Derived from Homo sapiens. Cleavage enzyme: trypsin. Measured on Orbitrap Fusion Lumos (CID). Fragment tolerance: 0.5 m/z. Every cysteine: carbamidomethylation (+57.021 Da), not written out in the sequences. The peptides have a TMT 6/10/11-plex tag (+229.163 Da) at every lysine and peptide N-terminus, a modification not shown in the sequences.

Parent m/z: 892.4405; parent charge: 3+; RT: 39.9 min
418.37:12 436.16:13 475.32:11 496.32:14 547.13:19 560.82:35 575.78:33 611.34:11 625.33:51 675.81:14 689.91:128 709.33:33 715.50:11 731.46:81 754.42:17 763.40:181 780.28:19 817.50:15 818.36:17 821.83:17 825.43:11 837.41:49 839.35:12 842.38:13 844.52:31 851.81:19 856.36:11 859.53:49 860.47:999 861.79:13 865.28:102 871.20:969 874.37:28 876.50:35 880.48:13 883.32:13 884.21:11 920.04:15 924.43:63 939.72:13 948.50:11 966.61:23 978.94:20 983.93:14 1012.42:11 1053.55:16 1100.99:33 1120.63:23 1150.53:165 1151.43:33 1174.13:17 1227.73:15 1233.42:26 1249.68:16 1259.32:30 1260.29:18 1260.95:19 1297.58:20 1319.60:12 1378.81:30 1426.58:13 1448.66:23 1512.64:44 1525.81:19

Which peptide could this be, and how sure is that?
KIYQEEEM(ox)PESGAGSEFNR
ID confidence: very high

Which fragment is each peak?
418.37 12 none
436.16 13 none
475.32 11 none
496.32 14 none
547.13 19 none
560.82 35 b5^2+
575.78 33 y11^2+
611.34 11 none
625.33 51 b6^2+
675.81 14 none
689.91 128 b7^2+
709.33 33 y6
715.50 11 none
731.46 81 none
754.42 17 none
763.40 181 y7-NH3 or b8^2+
780.28 19 none
817.50 15 none
818.36 17 none
821.83 17 none
825.43 11 none
837.41 49 y8
839.35 12 none
842.38 13 none
844.52 31 none
851.81 19 none
856.36 11 none
859.53 49 none
860.47 999 none
861.79 13 none
865.28 102 none
871.20 969 none
874.37 28 none
876.50 35 b10^2+
880.48 13 none
883.32 13 none
884.21 11 none
920.04 15 none
924.43 63 y9
939.72 13 none
948.50 11 none
966.61 23 none
978.94 20 none
983.93 14 none
1012.42 11 none
1053.55 16 none
1100.99 33 none
1120.63 23 none
1150.53 165 y11
1151.43 33 y11 iso1
1174.13 17 none
1227.73 15 none
1233.42 26 none
1249.68 16 none
1259.32 30 none
1260.29 18 none
1260.95 19 none
1297.58 20 y12
1319.60 12 none
1378.81 30 b7
1426.58 13 y13
1448.66 23 none
1512.64 44 none
1525.81 19 none

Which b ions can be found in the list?
b5, b6, b7 and b10.

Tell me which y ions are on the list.
y6, y8, y9, y11, y12 and y13.